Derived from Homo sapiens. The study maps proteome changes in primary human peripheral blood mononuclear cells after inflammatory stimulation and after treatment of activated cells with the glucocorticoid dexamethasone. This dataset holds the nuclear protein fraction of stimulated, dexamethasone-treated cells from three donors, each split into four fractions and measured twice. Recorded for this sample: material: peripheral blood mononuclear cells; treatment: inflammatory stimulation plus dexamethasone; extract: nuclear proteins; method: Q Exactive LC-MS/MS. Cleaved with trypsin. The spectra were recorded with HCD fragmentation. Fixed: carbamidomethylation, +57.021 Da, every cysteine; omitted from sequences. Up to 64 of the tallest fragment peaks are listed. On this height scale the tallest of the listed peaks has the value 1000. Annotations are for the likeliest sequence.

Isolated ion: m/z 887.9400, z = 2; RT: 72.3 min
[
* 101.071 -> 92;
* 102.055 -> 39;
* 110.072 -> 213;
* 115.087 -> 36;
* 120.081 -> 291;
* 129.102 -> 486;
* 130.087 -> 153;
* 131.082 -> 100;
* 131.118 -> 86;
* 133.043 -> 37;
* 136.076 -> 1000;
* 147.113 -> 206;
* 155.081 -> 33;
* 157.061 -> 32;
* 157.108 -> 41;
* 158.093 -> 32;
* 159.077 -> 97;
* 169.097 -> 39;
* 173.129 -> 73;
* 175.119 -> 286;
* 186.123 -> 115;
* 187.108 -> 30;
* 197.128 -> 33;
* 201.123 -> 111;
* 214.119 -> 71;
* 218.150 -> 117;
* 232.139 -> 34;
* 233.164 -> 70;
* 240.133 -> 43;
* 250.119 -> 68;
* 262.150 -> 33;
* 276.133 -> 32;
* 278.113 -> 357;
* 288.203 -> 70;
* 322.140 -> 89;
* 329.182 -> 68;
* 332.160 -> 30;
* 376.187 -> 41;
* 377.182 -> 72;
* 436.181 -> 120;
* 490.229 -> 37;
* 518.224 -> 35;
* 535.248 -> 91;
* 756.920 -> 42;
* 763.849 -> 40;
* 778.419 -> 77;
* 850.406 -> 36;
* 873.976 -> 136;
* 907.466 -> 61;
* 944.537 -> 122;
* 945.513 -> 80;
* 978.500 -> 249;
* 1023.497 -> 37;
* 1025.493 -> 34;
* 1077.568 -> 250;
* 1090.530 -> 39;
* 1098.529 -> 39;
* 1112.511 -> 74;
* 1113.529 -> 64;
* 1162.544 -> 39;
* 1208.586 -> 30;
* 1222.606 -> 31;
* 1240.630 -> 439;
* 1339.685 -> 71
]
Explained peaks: y1+ +K = 147.11; y2+ +A = 218.15; y6+ = 778.42; y7+ +E = 907.47; y8+ +A = 978.50; y9+ +V = 1077.57; y10+ +Y = 1240.63; b2+ +SA = 159.08; b3+ +Y = 322.14; b4+ +N = 436.18; b5+ +V = 535.25; y1-H2O+ = 129.10; y1-NH3+ = 130.09; y2-NH3+ = 201.12; y3-H2O+ = 329.18; b5-NH3+ = 518.22; b8-H2O+ = 850.41; a2+ = 131.08; NV-CO internal = 186.12; NV internal = 214.12; YN-CO internal = 250.12; FQ internal = 276.13; YN internal = 278.11; YNV internal = 377.18; imm. Q = 101.07; imm. E = 102.06; imm. F = 120.08; imm. Y = 136.08
Assignment: SAYNVYVAERFQEAK
Assignment confidence: 99%
PTMs: none; Error: -1.8 ppm; Intensity explained: 69%; Bond coverage: 10 of 14; From protein: Transcription factor A, mitochondrial (TFAM, Q00059); Precursor neutral mass: 1773.865 Da; Residues whose order the peaks leave open: S1-A2, R10-E13